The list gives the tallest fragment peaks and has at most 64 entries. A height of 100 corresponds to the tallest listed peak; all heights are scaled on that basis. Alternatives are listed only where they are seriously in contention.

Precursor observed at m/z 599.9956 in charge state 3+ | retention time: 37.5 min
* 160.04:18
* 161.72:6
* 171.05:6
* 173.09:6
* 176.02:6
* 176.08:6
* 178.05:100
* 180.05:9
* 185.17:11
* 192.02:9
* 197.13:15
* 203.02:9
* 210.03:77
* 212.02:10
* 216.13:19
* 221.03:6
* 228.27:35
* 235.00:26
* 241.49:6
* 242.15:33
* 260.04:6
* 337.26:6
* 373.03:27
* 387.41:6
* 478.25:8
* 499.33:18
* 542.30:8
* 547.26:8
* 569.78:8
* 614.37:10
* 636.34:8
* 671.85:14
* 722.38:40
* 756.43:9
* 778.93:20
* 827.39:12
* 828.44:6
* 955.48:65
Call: AAVITATSKPEDDVPRK - 99%
Modified residues: none; Chemical formula: C77H132N22O27; Cleavages seen: 9 of 16
Annotation:
242.15	b3
478.25	y8²⁺
499.33	y4
542.30	y9²⁺
614.37	y5
636.34	y11²⁺
671.85	y12²⁺
722.38	y13²⁺
778.93	y14²⁺
828.44	y15²⁺
955.48	y8

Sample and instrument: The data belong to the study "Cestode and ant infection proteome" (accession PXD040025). Source organism: Temnothorax nylanderi. Enzymatic digestion was performed using trypsin. The instrument was Q Exactive HF, and the fragmentation method was HCD.